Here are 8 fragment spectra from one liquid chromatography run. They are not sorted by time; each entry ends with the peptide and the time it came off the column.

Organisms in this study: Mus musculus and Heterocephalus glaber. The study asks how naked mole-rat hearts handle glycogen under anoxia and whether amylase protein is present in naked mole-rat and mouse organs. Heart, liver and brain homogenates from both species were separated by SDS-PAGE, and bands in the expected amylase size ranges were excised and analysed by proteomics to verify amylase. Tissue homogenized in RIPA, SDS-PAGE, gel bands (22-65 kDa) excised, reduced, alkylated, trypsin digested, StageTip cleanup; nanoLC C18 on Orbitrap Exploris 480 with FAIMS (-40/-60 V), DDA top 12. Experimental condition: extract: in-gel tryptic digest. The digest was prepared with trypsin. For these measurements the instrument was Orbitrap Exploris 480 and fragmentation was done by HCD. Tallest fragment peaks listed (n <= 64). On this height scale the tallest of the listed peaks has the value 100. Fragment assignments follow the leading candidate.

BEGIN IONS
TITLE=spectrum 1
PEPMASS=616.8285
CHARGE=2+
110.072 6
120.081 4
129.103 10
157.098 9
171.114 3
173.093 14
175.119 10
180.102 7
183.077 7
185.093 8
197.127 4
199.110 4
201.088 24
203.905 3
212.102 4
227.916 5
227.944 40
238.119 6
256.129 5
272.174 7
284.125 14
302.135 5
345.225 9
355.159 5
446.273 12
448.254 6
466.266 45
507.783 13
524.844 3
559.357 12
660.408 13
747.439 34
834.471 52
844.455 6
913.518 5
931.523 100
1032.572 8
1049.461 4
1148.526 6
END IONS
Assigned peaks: 175.119 -> y(1), 345.225 -> y(3), 446.273 -> y(4), 559.357 -> y(5), 660.408 -> y(6), 747.439 -> y(7), 834.471 -> y(8), 931.523 -> y(9), 466.266 -> y(9)^2+, 1032.572 -> y(10), 201.088 -> b(2), 302.135 -> b(3), 913.518 -> y(9)-H2O, 507.783 -> y(10)-H2O^2+, 183.077 -> b(2)-H2O, 284.125 -> b(3)-H2O, 173.093 -> a(2), 157.098 -> internal-PS-CO, 171.114 -> internal-GI, 185.093 -> internal-PS, 199.110 -> internal-TP
Ranked matches:
* EATPSSTLTGIR (99%)
tR = 30.8 min

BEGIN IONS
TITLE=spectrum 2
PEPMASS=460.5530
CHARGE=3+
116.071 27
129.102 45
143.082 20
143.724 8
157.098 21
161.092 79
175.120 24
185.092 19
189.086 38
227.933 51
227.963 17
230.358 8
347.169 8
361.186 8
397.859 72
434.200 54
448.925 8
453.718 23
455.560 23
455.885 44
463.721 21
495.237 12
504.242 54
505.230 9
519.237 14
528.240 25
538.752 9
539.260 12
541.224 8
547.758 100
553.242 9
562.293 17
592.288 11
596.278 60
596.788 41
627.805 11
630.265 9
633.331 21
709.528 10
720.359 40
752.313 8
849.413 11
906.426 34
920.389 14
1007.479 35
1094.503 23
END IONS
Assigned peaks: 175.120 -> y(1), 347.169 -> y(3), 434.200 -> y(4), 562.293 -> y(5), 633.331 -> y(6), 720.359 -> y(7), 849.413 -> y(8), 906.426 -> y(9), 453.718 -> y(9)^2+, 1007.479 -> y(10), 504.242 -> y(10)^2+, 1094.503 -> y(11), 547.758 -> y(11)^2+, 596.278 -> y(12)^2+, 397.859 -> y(12)^3+, 189.086 -> b(2), 495.237 -> y(10)-H2O^2+, 538.752 -> y(11)-H2O^2+, 161.092 -> a(2), 157.098 -> internal-SP-CO, 185.092 -> internal-SP
Ranked matches:
* TSPSTGESAKSGDR (99%)
tR = 6.8 min

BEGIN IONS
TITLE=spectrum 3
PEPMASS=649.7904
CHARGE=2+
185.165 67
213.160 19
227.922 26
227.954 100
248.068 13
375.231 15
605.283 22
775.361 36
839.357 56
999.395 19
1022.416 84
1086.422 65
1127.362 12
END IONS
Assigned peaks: 375.231 -> y(3), 605.283 -> y(5), 839.357 -> y(7), 999.395 -> y(8), 1086.422 -> y(9), 213.160 -> b(2), 775.361 -> y(7)-CH4SO, 1022.416 -> y(9)-CH4SO, 185.165 -> a(2), 248.068 -> internal-SC[Carbamidomethyl]
Ranked matches:
* LVSC[Carbamidomethyl]SM[Oxidation]DDTVR (99%)
tR = 18.5 min

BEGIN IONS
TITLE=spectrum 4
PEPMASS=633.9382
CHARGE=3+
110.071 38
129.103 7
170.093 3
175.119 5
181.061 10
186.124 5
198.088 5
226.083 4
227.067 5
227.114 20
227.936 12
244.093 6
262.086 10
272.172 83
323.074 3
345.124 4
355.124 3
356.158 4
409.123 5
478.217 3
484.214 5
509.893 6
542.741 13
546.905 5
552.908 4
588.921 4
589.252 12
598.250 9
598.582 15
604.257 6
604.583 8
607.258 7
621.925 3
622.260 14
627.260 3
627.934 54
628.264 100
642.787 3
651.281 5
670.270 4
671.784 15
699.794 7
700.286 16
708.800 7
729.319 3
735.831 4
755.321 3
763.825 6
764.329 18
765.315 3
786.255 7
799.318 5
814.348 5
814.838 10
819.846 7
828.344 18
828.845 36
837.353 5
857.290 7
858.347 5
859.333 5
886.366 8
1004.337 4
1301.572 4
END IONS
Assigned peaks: 227.114 -> y(2), 356.158 -> y(3), 484.214 -> y(4), 670.270 -> y(6), 799.318 -> y(7), 478.217 -> y(8)^2+, 542.741 -> y(9)^2+, 607.258 -> y(10)^2+, 671.784 -> y(11)^2+, 735.831 -> y(12)^2+, 764.329 -> y(13)^2+, 509.893 -> y(13)^3+, 828.845 -> y(14)^2+, 552.908 -> y(14)^3+, 886.366 -> y(15)^2+, 244.093 -> b(2), 1301.572 -> b(11), 651.281 -> b(11)^2+, 708.800 -> b(12)^2+, 837.353 -> b(14)^2+, 598.250 -> y(10)-H2O^2+, 755.321 -> y(13)-H2O^2+, 819.846 -> y(14)-H2O^2+, 226.083 -> b(2)-H2O, 227.067 -> b(2)-NH3, 355.124 -> b(3)-H2O, 699.794 -> b(12)-H2O^2+, 700.286 -> b(12)-NH3^2+, 763.825 -> b(13)-H2O^2+, 828.344 -> b(14)-H2O^2+, 627.934 -> p-H2O^3+, 628.264 -> p-NH3^3+, 186.124 -> internal-GK, 110.071 -> H immonium
Ranked matches:
* QDEGKEEEREADQEHA (99%)
tR = 10.5 min

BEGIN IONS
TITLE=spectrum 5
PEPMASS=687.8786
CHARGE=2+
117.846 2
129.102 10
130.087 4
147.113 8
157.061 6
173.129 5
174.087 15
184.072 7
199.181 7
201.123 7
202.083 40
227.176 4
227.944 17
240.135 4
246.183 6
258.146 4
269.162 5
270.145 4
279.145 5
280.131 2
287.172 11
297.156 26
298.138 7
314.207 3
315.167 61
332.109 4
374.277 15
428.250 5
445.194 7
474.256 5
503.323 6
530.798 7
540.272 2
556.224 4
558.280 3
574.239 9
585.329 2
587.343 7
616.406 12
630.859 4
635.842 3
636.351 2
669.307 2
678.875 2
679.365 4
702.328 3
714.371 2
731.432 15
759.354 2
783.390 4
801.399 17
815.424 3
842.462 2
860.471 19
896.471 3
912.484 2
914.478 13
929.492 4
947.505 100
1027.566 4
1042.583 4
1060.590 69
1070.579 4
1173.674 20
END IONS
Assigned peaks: 147.113 -> y(1), 246.183 -> y(2), 374.277 -> y(3), 503.323 -> y(4), 616.406 -> y(5), 731.432 -> y(6), 860.471 -> y(7), 947.505 -> y(8), 474.256 -> y(8)^2+, 1060.590 -> y(9), 530.798 -> y(9)^2+, 1173.674 -> y(10), 587.343 -> y(10)^2+, 630.859 -> y(11)^2+, 202.083 -> b(2), 315.167 -> b(3), 428.250 -> b(4), 759.354 -> b(7), 129.102 -> y(1)-H2O, 130.087 -> y(1)-NH3, 842.462 -> y(7)-H2O, 929.492 -> y(8)-H2O, 1042.583 -> y(9)-H2O, 184.072 -> b(2)-H2O, 297.156 -> b(3)-H2O, 298.138 -> b(3)-NH3, 174.087 -> a(2), 287.172 -> a(3), 678.875 -> p-H2O^2+, 679.365 -> p-NH3^2+, 173.129 -> internal-SL-CO, 199.181 -> internal-LL-CO, 201.123 -> internal-SL, 227.176 -> internal-LL, 240.135 -> internal-EK-H2O, 258.146 -> internal-EK, 314.207 -> internal-SLL, 332.109 -> internal-SED, 445.194 -> internal-LSED
Ranked matches:
* NSLLSEDLEKVK (99%)
tR = 37.7 min

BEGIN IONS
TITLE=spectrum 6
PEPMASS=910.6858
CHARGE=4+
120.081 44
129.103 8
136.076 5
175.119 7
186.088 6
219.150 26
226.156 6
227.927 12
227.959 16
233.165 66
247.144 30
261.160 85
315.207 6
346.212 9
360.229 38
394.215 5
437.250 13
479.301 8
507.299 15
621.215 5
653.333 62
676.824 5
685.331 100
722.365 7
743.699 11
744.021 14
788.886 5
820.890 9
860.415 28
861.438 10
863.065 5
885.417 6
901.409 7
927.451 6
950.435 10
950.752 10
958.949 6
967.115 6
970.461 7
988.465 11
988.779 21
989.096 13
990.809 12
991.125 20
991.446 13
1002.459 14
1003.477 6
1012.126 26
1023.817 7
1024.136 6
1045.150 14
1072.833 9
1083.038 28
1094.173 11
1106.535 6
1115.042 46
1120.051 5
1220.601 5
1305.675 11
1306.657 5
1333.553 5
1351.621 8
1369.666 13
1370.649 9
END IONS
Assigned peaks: 175.119 -> y(1), 437.250 -> y(3), 1369.666 -> y(11), 685.331 -> y(11)^2+, 820.890 -> y(14)^2+, 885.417 -> y(15)^2+, 958.949 -> y(16)^2+, 1002.459 -> y(17)^2+, 1115.042 -> y(19)^2+, 743.699 -> y(19)^3+, 863.065 -> y(22)^3+, 1351.621 -> y(23)^2+, 901.409 -> y(23)^3+, 950.435 -> y(24)^3+, 1012.126 -> y(26)^3+, 1045.150 -> y(27)^3+, 1094.173 -> y(28)^3+, 261.160 -> b(2), 360.229 -> b(3), 507.299 -> b(4), 653.333 -> y(11)-CH4SO^2+, 676.824 -> y(11)-NH3^2+, 970.461 -> y(17)-CH4SO^2+, 1083.038 -> y(19)-CH4SO^2+, 1106.535 -> y(19)-NH3^2+, 927.451 -> b(16)-NH3^2+, 233.165 -> a(2), 479.301 -> a(4), 186.088 -> internal-AN, 219.150 -> internal-VF-CO, 226.156 -> internal-PK, 247.144 -> internal-VF, 346.212 -> internal-VFV, 120.081 -> F immonium, 136.076 -> Y immonium
Ranked matches:
* FLVFVANFDENDPKSFEGVDPQTTSM[Oxidation]RDVYR (99%)
tR = 47.3 min

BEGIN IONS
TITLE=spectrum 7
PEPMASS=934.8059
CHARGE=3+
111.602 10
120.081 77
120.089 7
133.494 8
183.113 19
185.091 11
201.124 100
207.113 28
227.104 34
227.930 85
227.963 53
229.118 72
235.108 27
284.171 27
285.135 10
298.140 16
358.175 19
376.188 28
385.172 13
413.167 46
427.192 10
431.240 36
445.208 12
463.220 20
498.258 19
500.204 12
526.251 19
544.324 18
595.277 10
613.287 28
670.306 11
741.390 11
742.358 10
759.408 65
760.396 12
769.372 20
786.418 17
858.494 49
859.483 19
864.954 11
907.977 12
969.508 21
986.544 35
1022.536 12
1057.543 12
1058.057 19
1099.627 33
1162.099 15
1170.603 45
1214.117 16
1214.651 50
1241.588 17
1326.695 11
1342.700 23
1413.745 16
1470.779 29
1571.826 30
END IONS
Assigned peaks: 284.171 -> y(2), 431.240 -> y(3), 544.324 -> y(4), 759.408 -> y(6), 858.494 -> y(7), 986.544 -> y(8), 1099.627 -> y(9), 1214.651 -> y(10), 1342.700 -> y(11), 1413.745 -> y(12), 1470.779 -> y(13), 1571.826 -> y(14), 786.418 -> y(14)^2+, 907.977 -> y(17)^2+, 1057.543 -> y(20)^2+, 1170.603 -> y(22)^2+, 1214.117 -> y(23)^2+, 229.118 -> b(2), 376.188 -> b(3), 463.220 -> b(4), 741.390 -> y(6)-H2O, 969.508 -> y(8)-NH3, 1162.099 -> y(22)-NH3^2+, 358.175 -> b(3)-H2O, 445.208 -> b(4)-H2O, 201.124 -> a(2), 185.091 -> internal-SP, 207.113 -> internal-FS-CO, 227.104 -> internal-PE, 235.108 -> internal-FS, 285.135 -> internal-FH, 298.140 -> internal-PEA, 385.172 -> internal-SPEA, 413.167 -> internal-PEAD, 526.251 -> internal-PEADL, 613.287 -> internal-PEADLS, 120.081 -> F immonium
Ranked matches:
* EVFSPEADLSGVTGAQDLQVSQIFHK (99%)
tR = 48.2 min

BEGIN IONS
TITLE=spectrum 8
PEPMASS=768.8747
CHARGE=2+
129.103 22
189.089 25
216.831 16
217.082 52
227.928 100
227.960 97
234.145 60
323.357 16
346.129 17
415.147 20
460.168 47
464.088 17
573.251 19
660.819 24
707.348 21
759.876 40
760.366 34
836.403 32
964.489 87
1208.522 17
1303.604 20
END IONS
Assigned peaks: 234.145 -> y(2), 707.348 -> y(6), 836.403 -> y(7), 964.489 -> y(8), 217.082 -> b(2), 346.129 -> b(3), 460.168 -> b(4), 573.251 -> b(5), 1303.604 -> b(11), 129.103 -> y(1)-H2O, 189.089 -> a(2), 759.876 -> p-H2O^2+, 760.366 -> p-NH3^2+
Ranked matches:
* SEENIKEEKTDSK (99%)
tR = 7.9 min